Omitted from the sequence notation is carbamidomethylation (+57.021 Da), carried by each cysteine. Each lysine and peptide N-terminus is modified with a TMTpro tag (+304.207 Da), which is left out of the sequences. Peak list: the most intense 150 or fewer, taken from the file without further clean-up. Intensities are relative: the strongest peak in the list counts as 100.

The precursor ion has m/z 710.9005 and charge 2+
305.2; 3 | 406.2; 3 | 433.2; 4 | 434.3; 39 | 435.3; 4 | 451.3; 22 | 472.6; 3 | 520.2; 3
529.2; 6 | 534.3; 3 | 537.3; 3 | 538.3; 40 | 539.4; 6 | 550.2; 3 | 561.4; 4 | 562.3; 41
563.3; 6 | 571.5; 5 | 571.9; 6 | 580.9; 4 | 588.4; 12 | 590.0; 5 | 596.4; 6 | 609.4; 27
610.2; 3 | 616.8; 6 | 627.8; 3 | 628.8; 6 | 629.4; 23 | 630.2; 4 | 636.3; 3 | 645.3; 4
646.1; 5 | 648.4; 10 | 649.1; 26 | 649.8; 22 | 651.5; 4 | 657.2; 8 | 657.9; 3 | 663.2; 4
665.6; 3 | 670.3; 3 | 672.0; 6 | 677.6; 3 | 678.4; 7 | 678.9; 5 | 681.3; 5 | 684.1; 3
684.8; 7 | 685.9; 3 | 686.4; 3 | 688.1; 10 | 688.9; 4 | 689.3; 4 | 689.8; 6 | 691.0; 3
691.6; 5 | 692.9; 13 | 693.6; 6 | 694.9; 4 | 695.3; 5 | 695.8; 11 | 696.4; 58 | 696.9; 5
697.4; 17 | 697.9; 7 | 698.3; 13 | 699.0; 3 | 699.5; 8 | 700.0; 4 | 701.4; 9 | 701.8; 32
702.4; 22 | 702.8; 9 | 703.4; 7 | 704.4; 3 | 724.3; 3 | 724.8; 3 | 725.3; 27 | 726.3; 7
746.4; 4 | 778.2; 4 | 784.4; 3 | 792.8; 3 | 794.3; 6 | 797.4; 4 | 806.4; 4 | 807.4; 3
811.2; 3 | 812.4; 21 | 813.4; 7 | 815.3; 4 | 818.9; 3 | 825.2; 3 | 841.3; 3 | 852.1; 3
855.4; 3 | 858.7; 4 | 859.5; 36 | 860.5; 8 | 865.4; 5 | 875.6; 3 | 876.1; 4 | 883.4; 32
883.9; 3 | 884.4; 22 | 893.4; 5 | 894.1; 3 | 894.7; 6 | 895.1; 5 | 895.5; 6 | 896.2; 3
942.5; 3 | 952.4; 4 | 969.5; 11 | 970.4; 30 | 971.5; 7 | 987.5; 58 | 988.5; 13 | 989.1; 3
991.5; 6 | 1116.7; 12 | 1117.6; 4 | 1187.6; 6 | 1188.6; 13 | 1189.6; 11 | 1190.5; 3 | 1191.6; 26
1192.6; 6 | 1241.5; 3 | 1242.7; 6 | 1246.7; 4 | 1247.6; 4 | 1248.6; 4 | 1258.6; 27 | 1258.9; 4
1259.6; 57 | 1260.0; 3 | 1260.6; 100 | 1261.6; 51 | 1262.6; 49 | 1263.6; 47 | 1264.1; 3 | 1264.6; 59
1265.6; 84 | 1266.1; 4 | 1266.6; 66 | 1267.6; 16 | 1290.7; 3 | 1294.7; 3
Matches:
  EQYSASK (confident, 99%)
Mods: only the fixed ones | Formula: C50[13C]14H103N11[15N]4O20 | Theoretical neutral mass: 1419.7855 Da | Mass error: +0.7 ppm | Intensity explained: 31%
Fragment annotation:
a1	406.2
b1	434.3
b1 isotope	435.3
y1	451.3
a2	534.3
y2	538.3
y2 isotope	539.4
b2	562.3
b2 isotope	563.3
y3	609.4
y3 isotope	610.2
y4-H2O	678.4
y4	696.4
prec-H2O++	701.8
b3	725.3
b3 isotope	726.3
b4-H2O	794.3
b4	812.4
b4 isotope	813.4
y5	859.5
y5 isotope	860.5
b5-H2O	865.4
b5	883.4
y6-H2O	969.5
b6	970.4
b6 isotope	971.5
y6	987.5
y6 isotope	988.5

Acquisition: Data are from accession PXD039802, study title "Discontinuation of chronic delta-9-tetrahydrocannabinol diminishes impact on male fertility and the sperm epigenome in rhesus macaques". The sample was sourced from Macaca mulatta. Recorded for this sample: run type: fraction series; material: seminal fluid; mixed conditions: pre-THC, moderate THC, heavy THC and post-discontinuation samples plus pooled reference. Cleavage enzyme: trypsin. The spectra were recorded on Orbitrap Fusion. The fragment scans are low resolution (about ±0.5 m/z).